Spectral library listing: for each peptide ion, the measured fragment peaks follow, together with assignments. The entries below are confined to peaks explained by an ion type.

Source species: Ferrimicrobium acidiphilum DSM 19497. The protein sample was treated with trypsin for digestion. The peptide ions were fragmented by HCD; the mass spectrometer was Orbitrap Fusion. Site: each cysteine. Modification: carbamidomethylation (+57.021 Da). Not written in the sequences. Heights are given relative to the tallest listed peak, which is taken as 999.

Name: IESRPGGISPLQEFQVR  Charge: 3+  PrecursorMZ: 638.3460
> 440.239  198 b9-H2O++
> 460.252  307 y7++
> 497.769  230 b10++
> 508.781  620 y8++
> 549.314  275 y4
> 552.298  151 y9++
> 628.837  248 y11-NH3++
> 629.337  345 y11-NH3++ isotope
> 678.359  629 y5
> 806.419  999 y6
> 810.449  308 b8
> 835.957  342 y15++
> 879.475  295 b9-H2O
> 897.482  900 b9
> 900.476  256 y16++
> 919.507  198 y7
> 1016.554  462 y8
> 1107.615  214 b11
Posterior probability: 99%

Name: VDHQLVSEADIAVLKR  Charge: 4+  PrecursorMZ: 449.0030
> 175.119  141 y1
> 189.087  293 internal-SE-CO
> 217.082  371 internal-SE
> 253.093  74 internal-DH
> 266.125  66 internal-HQ
> 288.120  85 internal-SEA
> 293.706  68 y5++
> 297.156  59 b5++
> 300.155  58 internal-ADI
> 303.214  107 y2
> 350.247  139 y6++
> 352.162  106 b3
> 381.152  85 internal-DHQ
> 403.147  204 internal-SEAD
> 407.762  161 y7++
> 416.299  285 y3
> 443.280  487 y8++
> 480.221  443 b4
> 494.237  123 internal-DHQL
> 498.797  111 y9-H2O++
> 507.802  140 y9++
> 515.368  405 y4
> 551.318  755 y10++
> 565.312  184 y15+++
> 575.293  60 b5-H2O
> 576.283  78 b5-NH3
> 586.405  981 y5
> 593.306  999 b5
> 600.852  59 y11++
> 692.374  132 b6
> 699.489  325 y6
> 814.516  403 y7
> 885.552  533 y8
Posterior probability: 99%

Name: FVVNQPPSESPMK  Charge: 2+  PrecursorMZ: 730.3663
> 219.149  118 a2
> 247.145  168 b2
> 462.243  60 y4
> 588.318  103 b5
> 775.373  73 y7
> 872.421  999 y8
> 983.448  93 y9-NH3
> 1000.486  56 y9
> 1114.524  208 y10
> 1213.596  207 y11
Posterior probability: 99%

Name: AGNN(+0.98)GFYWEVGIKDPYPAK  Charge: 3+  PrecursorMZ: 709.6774
> 172.071  61 internal-GN
> 243.109  108 b3
> 315.203  366 y3
> 494.778  64 y9++
> 544.312  115 y10++
> 575.320  999 y5
> 608.833  117 y11++
> 666.993  86 y17+++
> 690.349  94 y6
> 701.874  378 y12++
> 703.676  63 parent-H2O+++
> 704.007  114 parent-NH3+++
> 783.406  564 y13++
> 818.442  118 y7
> 856.940  348 y14++
> 885.450  735 y15++
> 931.527  53 y8
> 933.957  61 y16-H2O++
> 942.964  827 y16++
> 988.547  331 y9
> 990.986  45 y17-H2O++
> 991.481  297 y17-NH3++
> 999.986  126 y17++
> 1019.985  158 y18-NH3++
> 1028.496  142 y18++
> 1087.614  176 y10
> 1216.659  154 y11
> 1402.733  105 y12
Posterior probability: 99%